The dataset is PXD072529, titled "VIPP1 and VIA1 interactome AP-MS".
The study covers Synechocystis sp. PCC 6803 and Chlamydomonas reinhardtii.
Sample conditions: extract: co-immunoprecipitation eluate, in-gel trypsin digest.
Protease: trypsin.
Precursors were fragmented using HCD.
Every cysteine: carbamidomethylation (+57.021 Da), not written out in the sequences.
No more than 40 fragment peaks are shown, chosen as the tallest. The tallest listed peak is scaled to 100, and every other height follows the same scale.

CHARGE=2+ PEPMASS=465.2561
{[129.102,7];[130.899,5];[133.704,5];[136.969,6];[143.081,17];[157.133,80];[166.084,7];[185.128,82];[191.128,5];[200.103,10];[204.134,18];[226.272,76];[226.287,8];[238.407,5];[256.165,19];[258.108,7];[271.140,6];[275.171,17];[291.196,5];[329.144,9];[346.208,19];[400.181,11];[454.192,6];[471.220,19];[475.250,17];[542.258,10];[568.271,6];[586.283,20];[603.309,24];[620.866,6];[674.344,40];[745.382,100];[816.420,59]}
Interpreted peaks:
* 129.102 = y1-H2O
* 143.081 = internal-AA
* 157.133 = a2
* 185.128 = b2
* 200.103 = internal-AQ
* 204.134 = y2
* 256.165 = b3
* 258.108 = internal-QE
* 271.140 = internal-AAQ
* 275.171 = y3
* 329.144 = internal-AQE
* 346.208 = y4
* 400.181 = internal-AAQE
* 475.250 = y5
* 586.283 = y6-NH3
* 603.309 = y6
* 674.344 = y7
* 745.382 = y8
* 816.420 = y9
Candidate sequences:
1) LAAAQEAAGK (99%)
Calculated mass: 928.4978 Da
Explained intensity: 77%
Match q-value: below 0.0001
Species: Chlamydomonas reinhardtii
Observed mass: 928.498 Da